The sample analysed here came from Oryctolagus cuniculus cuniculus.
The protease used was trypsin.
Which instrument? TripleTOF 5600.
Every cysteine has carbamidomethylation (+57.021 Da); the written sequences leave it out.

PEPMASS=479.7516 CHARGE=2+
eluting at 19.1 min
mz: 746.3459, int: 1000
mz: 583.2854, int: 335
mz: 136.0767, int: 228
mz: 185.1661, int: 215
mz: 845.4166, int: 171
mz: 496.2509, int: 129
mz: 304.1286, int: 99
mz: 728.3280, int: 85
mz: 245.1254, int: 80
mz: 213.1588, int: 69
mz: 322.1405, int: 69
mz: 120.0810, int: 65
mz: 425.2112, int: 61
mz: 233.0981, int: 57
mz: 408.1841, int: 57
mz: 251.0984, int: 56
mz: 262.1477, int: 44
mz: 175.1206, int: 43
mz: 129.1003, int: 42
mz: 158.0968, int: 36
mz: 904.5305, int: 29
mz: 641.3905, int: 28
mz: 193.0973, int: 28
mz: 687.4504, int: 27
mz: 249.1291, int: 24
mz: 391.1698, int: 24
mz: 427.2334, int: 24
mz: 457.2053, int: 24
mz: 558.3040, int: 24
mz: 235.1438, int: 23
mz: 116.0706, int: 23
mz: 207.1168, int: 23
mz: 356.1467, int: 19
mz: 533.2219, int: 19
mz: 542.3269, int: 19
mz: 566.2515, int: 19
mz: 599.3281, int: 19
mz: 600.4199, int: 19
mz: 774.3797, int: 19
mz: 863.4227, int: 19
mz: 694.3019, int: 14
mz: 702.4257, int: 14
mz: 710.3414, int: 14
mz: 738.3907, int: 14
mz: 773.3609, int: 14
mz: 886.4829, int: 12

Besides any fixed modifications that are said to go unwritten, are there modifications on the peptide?
Nope.

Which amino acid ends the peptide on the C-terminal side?
Arginine (R).

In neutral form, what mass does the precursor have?
M = (m/z − 1.00728) × 2 = 957.489 Da.

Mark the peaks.
746.35 is y6; 583.29 is y5; 136.08 is immonium Y; 185.17 is a2; 845.42 is y7; 496.25 is y4; 304.13 is internal-YSA-18; 728.33 is y6-18; 245.13 is y2-17; 213.16 is b2; 322.14 is internal-YSA; 425.21 is y3; 408.18 is y3-17; 262.15 is y2; 175.12 is y1; 566.25 is y5-17

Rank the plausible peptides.
IVYSAYSR
Match confidence: 99%

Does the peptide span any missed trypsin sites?
None were missed.

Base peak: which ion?
m/z 746.3459, ion y6, the last 6 residues (YSAYSR), charge 1+.

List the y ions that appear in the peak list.
y1, y2, y3, y4, y5, y6 and y7.